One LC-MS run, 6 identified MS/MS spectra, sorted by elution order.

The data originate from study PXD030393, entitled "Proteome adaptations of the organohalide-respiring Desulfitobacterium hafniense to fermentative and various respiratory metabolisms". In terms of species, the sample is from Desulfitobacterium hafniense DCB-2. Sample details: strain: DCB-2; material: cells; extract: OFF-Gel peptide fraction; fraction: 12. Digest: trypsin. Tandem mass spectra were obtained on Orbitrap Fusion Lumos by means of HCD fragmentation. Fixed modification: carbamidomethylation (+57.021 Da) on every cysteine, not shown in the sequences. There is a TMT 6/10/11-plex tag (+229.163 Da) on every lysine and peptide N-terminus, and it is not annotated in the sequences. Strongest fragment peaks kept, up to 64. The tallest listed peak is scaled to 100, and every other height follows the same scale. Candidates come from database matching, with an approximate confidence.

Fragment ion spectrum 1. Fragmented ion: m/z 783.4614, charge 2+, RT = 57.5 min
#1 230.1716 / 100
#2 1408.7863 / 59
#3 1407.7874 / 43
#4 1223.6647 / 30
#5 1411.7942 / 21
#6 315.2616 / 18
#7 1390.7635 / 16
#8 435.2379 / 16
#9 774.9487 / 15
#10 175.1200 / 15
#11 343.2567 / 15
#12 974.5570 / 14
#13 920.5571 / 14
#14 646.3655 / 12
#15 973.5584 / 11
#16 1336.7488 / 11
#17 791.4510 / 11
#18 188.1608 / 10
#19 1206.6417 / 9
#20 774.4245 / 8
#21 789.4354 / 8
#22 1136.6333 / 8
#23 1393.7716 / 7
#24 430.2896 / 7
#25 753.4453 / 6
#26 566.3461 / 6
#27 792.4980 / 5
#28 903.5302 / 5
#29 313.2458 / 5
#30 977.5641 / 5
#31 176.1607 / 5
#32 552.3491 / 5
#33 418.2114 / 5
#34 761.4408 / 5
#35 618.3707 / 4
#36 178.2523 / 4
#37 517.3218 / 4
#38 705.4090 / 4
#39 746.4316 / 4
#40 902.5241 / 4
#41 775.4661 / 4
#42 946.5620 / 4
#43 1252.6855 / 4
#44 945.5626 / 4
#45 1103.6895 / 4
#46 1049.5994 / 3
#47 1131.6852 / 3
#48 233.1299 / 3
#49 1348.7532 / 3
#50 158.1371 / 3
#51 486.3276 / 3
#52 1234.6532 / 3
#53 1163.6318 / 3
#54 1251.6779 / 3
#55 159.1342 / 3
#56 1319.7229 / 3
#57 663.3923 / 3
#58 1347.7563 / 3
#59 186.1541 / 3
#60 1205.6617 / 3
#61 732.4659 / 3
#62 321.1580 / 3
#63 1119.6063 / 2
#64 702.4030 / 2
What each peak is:
y(1) 175.1200
tag ion 230.1716
a(1) 315.2616
y(2)-NH3 321.1580
b(1) 343.2567
y(3)-NH3 418.2114
b(2) 430.2896
y(3) 435.2379
b(3) 517.3218
b(6) 2+ 566.3461
a(4) 618.3707
b(4) 646.3655
int(SEQK) 702.4030
a(5) 746.4316
b(5) 774.4245
precursor-NH3 2+ 774.9487
y(4)-NH3 775.4661
y(4) 792.4980
y(5)-NH3 903.5302
y(5) 920.5571
y(6) 1049.5994
a(6) 1103.6895
y(7)-NH3 1119.6063
b(6) 1131.6852
y(7) 1136.6333
y(8)-H2O 1205.6617
y(8)-NH3 1206.6417
y(8) 1223.6647
Possible identities:
1) ISSEQKPYR [0.99]
Elemental formula: C64[13C]8H118N16[15N]2O20
Stretches of unproven order: P7-Y8

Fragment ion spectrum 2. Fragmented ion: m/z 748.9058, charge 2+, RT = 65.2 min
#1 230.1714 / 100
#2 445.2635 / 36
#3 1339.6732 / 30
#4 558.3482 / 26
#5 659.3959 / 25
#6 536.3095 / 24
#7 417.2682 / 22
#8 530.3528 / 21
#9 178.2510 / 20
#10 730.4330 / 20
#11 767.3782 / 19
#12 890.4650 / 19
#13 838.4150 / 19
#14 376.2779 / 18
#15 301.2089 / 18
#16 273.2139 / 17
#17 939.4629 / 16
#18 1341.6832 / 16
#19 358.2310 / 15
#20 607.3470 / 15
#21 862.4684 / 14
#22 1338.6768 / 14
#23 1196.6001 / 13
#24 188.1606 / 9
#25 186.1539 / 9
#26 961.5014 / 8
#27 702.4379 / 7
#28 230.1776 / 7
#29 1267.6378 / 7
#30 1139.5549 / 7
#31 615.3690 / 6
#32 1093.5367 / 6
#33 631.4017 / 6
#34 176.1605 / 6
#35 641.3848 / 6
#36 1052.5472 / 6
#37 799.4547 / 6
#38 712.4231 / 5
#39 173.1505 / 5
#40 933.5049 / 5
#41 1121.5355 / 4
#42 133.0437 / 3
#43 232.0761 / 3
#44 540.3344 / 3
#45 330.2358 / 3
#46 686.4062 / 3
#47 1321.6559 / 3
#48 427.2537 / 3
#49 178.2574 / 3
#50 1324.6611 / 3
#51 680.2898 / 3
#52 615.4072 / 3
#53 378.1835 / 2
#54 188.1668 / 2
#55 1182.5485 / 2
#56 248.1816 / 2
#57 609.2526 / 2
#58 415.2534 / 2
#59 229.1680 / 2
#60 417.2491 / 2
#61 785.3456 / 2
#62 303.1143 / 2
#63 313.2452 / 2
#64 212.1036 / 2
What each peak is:
immonium C(cam) 133.0437
tag ion 230.1714
int(AC) 232.0761
a(1) 273.2139
b(1) 301.2089
int(ACA) 303.1143
a(2) 330.2358
b(2) 358.2310
y(1) 376.2779
a(3) 417.2682
b(3)-H2O 427.2537
b(3) 445.2635
a(4) 530.3528
y(2) 536.3095
b(4)-H2O 540.3344
b(4) 558.3482
y(3) 607.3470
a(5) 631.4017
b(5)-H2O 641.3848
b(5) 659.3959
a(6) 702.4379
b(6)-H2O 712.4231
b(6) 730.4330
y(4) 767.3782
y(5) 838.4150
a(7) 862.4684
b(7) 890.4650
a(8) 933.5049
y(6) 939.4629
b(8) 961.5014
y(7) 1052.5472
a(9) 1093.5367
b(9) 1121.5355
y(9) 1196.6001
Possible identities:
1) AGSLTACACK [0.99]
Elemental formula: C56[13C]8H111N15[15N]2O19S2
Stretches of unproven order: none

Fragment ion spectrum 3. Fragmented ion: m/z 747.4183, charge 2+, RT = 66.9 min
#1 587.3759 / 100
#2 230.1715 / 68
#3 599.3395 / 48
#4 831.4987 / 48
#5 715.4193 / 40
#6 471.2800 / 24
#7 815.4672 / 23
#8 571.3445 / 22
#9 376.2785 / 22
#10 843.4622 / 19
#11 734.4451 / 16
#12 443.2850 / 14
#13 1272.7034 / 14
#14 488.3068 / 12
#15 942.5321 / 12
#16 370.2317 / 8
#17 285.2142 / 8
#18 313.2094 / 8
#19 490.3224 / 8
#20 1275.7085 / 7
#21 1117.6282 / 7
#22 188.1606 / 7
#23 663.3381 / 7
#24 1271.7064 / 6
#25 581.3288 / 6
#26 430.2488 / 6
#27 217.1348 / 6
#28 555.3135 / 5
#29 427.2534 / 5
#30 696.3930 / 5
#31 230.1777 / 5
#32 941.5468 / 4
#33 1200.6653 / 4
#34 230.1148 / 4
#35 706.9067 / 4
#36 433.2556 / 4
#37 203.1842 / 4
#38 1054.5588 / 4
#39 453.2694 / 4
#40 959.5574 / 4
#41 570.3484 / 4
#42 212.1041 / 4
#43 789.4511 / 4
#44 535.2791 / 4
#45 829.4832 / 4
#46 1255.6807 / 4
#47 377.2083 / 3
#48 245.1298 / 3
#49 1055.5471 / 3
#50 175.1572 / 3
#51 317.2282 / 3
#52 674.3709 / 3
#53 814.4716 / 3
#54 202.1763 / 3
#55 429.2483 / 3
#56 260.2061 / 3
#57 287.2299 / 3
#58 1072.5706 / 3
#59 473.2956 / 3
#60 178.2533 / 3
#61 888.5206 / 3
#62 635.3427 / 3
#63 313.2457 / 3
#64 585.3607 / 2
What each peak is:
tag ion 230.1715
b(2)-CH4SO 370.2317
y(1) 376.2785
b(1) 377.2083
b(3)-CH4SO 471.2800
y(2)-NH3 473.2956
y(2) 490.3224
b(3) 535.2791
y(3)-NH3 570.3484
y(3) 587.3759
b(4)-CH4SO 599.3395
a(4) 635.3427
b(4) 663.3381
b(5)-CH4SO 696.3930
precursor-CH4SO 2+ 715.4193
y(4) 734.4451
y(5)-NH3 814.4716
y(5) 831.4987
b(6)-CH4SO 843.4622
y(6)-NH3 942.5321
y(6) 959.5574
b(8)-CH4SO 1054.5588
y(8) 1117.6282
Possible identities:
1) M(+15.99)GTQPFPNK [0.99]
Elemental formula: C61[13C]8H110N14[15N]2O18S
Stretches of unproven order: G2-T3

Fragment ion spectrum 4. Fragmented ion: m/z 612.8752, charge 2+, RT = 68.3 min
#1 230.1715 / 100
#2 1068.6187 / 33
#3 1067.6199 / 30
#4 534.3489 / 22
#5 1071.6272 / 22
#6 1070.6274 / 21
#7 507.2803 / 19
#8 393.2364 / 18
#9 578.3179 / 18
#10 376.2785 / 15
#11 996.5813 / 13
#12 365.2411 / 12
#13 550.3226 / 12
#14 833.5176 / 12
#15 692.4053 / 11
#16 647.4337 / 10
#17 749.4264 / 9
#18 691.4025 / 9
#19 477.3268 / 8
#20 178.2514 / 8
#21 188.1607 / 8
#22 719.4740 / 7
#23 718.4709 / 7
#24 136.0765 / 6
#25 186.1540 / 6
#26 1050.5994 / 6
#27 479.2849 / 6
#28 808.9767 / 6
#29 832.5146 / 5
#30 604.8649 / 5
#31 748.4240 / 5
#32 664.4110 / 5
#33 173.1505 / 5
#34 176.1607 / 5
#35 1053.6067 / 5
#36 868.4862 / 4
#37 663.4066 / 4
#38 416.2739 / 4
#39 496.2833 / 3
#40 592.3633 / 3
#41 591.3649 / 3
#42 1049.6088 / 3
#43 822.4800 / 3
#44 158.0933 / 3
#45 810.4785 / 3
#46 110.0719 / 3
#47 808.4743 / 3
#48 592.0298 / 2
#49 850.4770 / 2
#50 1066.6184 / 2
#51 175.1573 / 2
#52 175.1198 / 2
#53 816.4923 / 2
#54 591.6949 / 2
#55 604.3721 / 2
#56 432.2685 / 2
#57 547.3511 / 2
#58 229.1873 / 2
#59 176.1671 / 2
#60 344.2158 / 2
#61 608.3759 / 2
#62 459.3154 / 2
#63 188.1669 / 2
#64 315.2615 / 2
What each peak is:
immonium Y 136.0765
tag ion 230.1715
a(1) 365.2411
y(1) 376.2785
b(1) 393.2364
y(2)-H2O 459.3154
y(2) 477.3268
a(2) 479.2849
b(2) 507.2803
y(3) 534.3489
a(3) 550.3226
b(3) 578.3179
y(4) 647.4337
a(4) 663.4066
b(4) 691.4025
y(5) 718.4709
b(5) 748.4240
y(6) 832.5146
Possible identities:
1) YNALGTK [0.99]
Elemental formula: C50[13C]8H95N11[15N]2O15
Stretches of unproven order: none

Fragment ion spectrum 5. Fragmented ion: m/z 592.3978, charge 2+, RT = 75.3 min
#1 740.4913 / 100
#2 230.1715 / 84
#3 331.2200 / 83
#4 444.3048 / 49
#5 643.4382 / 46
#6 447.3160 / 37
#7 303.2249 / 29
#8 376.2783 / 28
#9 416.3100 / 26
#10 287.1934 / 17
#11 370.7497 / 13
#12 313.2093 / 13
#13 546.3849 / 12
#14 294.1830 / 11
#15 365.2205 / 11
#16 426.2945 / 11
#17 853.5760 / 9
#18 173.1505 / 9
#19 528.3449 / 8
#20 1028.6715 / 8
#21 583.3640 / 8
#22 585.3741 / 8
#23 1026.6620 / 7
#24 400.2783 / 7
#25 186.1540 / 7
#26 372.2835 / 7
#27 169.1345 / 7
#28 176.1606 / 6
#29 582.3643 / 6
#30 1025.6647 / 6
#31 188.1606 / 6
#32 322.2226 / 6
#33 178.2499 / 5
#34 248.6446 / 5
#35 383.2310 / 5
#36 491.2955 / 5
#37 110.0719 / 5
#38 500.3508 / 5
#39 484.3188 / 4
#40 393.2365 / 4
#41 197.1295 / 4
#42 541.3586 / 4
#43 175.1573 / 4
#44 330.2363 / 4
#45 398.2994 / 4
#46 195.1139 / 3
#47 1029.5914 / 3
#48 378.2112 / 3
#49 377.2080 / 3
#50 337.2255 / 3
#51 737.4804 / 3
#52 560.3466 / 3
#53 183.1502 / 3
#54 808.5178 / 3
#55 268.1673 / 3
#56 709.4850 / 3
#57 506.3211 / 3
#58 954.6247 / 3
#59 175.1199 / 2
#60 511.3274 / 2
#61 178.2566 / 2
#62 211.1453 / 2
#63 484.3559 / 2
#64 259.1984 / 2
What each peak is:
int(PV-CO) 169.1345
int(LP-CO) 183.1502
int(PP) 195.1139
int(PV) 197.1295
int(LP) 211.1453
tag ion 230.1715
int(PVA) 268.1673
int(PPV) 294.1830
a(1) 303.2249
y(4) 2+ 322.2226
b(1) 331.2200
int(PPVA) 365.2205
y(5) 2+ 370.7497
y(1) 376.2783
a(2) 416.3100
b(2)-H2O 426.2945
b(2) 444.3048
y(2) 447.3160
b(3) 541.3586
y(3) 546.3849
y(4) 643.4382
a(5) 709.4850
b(5) 737.4804
y(5) 740.4913
b(6) 808.5178
y(6) 853.5760
Possible identities:
1) TLPPVAK [0.99]
Elemental formula: C50[13C]8H100N10[15N]2O13
Stretches of unproven order: none

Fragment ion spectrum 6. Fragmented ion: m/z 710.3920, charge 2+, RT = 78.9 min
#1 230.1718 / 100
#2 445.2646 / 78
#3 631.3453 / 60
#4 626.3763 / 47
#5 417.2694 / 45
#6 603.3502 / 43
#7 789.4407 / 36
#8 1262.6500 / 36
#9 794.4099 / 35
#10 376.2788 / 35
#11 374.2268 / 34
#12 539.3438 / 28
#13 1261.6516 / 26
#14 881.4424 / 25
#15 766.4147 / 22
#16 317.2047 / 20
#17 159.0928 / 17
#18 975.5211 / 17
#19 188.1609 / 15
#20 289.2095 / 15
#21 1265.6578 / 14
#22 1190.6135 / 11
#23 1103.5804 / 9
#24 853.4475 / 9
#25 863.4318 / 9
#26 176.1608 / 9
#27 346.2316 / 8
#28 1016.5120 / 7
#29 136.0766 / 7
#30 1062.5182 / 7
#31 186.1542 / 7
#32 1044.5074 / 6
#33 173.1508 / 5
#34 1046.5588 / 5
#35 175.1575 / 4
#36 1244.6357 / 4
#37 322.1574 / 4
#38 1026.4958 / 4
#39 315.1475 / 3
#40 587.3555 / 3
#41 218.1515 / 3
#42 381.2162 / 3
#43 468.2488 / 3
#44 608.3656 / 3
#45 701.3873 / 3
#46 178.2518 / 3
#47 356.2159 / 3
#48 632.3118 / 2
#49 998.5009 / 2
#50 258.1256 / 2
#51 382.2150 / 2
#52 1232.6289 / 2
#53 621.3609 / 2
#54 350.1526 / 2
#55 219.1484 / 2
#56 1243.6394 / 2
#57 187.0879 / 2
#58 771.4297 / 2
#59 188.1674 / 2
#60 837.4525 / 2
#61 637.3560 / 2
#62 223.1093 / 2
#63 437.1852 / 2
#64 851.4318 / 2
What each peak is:
immonium Y 136.0766
immonium W 159.0928
tag ion 230.1718
int(AW) 258.1256
a(1) 289.2095
int(GAW) 315.1475
b(1) 317.2047
int(WY-CO) 322.1574
a(2) 346.2316
int(WY) 350.1526
b(2)-H2O 356.2159
b(2) 374.2268
y(1) 376.2788
a(3) 417.2694
int(WYS) 437.1852
b(3) 445.2646
y(2) 539.3438
a(4) 603.3502
y(3)-H2O 608.3656
y(3) 626.3763
b(4) 631.3453
precursor-H2O 2+ 701.3873
a(5) 766.4147
y(4)-H2O 771.4297
y(4) 789.4407
b(5) 794.4099
a(6) 853.4475
b(6)-H2O 863.4318
b(6) 881.4424
y(5) 975.5211
a(7) 1016.5120
b(7)-H2O 1026.4958
b(7) 1044.5074
y(6) 1046.5588
y(7) 1103.5804
Possible identities:
1) SGAWYSYK [0.99]
Elemental formula: C62[13C]8H100N12[15N]2O17
Stretches of unproven order: none